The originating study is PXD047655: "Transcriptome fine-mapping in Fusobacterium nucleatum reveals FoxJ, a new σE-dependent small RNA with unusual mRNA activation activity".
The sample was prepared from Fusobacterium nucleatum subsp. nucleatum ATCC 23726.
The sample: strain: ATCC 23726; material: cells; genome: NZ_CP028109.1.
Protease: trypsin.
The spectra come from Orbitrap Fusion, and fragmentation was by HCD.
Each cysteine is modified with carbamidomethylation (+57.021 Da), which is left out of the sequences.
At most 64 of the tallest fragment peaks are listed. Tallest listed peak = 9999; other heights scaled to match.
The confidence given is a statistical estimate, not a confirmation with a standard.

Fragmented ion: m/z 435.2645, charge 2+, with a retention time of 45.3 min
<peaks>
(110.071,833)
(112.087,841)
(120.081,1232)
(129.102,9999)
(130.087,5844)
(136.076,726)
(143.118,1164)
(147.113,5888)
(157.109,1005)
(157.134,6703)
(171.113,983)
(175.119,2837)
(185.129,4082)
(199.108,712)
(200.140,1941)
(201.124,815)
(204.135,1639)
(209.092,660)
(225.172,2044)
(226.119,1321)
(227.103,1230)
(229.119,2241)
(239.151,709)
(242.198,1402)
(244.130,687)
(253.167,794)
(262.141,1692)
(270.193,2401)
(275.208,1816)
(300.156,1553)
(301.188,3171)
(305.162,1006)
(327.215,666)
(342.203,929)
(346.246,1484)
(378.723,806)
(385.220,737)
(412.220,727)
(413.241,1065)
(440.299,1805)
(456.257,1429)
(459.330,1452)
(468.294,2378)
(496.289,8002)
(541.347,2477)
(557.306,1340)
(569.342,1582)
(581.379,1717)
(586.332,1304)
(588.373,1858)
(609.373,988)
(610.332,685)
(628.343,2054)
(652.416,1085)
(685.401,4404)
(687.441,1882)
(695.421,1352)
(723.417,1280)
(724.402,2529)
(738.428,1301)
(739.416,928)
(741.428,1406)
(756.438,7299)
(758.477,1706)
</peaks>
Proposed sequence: LAVREPGK
Probability: 0.99
Lower-ranked matches: none
Modified residues: none
Monoisotopic mass: 868.5131 Da
Explained intensity: 51%
Backbone bonds with an ion: 7 of 7
Protein match: Beta-eliminating lyase (tnaA, D5RF17)
Protein positions: 163-170
Species: Fusobacterium nucleatum
Peptide ends: one end was not made by the enzyme
Fragment ions:
m/z 112.087: R-NH3 immonium
m/z 129.102: y1-H2O
m/z 130.087: y1-NH3
m/z 147.113: y1
m/z 157.134: a2
m/z 185.129: b2
m/z 204.135: y2
m/z 301.188: y3
m/z 327.215: internal AVR
m/z 378.723: y7++
m/z 385.220: internal VRE
m/z 412.220: y4-H2O
m/z 440.299: b4
m/z 456.257: internal AVRE
m/z 541.347: a5
m/z 569.342: b5
m/z 586.332: y5
m/z 685.401: y6
m/z 695.421: a7
m/z 723.417: b7
m/z 738.428: y7-H2O
m/z 739.416: y7-NH3
m/z 756.438: y7